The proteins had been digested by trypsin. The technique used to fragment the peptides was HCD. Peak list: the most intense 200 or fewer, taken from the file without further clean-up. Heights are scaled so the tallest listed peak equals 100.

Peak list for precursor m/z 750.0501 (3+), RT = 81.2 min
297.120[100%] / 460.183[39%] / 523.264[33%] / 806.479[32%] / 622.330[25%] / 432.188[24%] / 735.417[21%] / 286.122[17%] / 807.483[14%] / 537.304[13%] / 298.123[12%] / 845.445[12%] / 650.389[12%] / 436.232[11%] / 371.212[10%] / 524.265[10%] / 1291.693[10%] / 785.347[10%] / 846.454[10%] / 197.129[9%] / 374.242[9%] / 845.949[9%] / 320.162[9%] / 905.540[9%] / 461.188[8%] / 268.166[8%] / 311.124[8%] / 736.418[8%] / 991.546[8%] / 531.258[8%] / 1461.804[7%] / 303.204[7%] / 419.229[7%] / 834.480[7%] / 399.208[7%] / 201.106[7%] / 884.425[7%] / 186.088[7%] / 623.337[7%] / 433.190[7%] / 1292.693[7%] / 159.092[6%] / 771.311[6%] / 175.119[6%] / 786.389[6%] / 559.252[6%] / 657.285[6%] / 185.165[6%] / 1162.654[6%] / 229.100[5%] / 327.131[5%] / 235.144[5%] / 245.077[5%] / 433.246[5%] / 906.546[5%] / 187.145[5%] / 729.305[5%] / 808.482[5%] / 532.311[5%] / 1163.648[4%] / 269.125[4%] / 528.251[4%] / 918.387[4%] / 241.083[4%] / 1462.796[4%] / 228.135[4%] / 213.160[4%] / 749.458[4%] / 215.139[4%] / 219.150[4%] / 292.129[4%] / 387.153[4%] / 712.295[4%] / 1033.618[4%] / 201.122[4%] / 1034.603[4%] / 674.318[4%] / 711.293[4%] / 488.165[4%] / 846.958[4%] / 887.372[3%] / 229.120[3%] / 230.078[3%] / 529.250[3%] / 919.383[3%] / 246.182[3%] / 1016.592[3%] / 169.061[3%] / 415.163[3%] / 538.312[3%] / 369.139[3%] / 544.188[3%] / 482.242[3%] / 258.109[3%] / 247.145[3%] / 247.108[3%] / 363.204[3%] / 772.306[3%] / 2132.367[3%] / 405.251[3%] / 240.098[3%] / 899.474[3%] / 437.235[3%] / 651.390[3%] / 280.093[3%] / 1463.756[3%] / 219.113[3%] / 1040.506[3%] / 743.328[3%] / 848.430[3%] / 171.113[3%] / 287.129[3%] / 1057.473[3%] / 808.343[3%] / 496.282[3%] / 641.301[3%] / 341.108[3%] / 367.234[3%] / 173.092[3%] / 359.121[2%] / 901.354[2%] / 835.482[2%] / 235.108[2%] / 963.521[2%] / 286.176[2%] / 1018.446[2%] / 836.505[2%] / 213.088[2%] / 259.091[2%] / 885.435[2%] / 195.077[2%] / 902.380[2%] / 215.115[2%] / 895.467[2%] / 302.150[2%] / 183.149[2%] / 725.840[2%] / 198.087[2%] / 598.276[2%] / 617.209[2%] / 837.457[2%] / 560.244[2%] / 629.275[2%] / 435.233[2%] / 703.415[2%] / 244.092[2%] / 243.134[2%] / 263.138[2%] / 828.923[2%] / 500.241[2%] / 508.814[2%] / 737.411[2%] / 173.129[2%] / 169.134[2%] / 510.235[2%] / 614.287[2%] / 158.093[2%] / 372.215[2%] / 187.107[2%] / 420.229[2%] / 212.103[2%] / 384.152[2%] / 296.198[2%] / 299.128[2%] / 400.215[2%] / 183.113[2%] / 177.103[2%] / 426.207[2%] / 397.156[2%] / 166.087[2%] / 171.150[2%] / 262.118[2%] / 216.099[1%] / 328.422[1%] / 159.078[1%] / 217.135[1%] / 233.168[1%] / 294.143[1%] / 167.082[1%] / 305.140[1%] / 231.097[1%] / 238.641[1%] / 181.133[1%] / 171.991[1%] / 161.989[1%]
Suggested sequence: (pyro)-QGQYVPMGIEEQVGVIYAGVK
Certainty: firm, 99%
Calculated mass: 2247.1246 Da
Mass error: +1.7 ppm
Matched intensity: 45%
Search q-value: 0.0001
Observed mass: 2247.128 Da
Explained peaks:
169.061	b_2
228.135	internal AGV
246.182	y_2
269.125	a_3
280.093	b_3-NH3
286.122	internal PMG
286.176	y_3-NH3
292.129	internal YAG
297.120	b_3
298.123	b_3 13C
299.128	b_3 13C2
303.204	y_3
369.139	internal EEQ-H2O
374.242	y_4
387.153	internal EEQ
399.208	internal PMGI
400.215	internal PMGI 13C
432.188	a_4
433.190	a_4 13C
433.246	internal GVIY
460.183	b_4
461.188	b_4 13C
528.251	internal PMGIE
531.258	a_5
537.304	y_5
559.252	b_5
650.389	y_6
651.390	y_6 13C
806.479	y_8
807.483	y_8 13C
808.482	y_8 13C2
845.445	y_16^2+
845.949	y_16^2+ 13C
846.454	y_16^2+ 13C2
846.958	y_16^2+ 13C3
905.540	y_9
906.546	y_9 13C
1162.654	y_11
1163.648	y_11 13C
1291.693	y_12
1292.693	y_12 13C
1461.804	y_14
1462.796	y_14 13C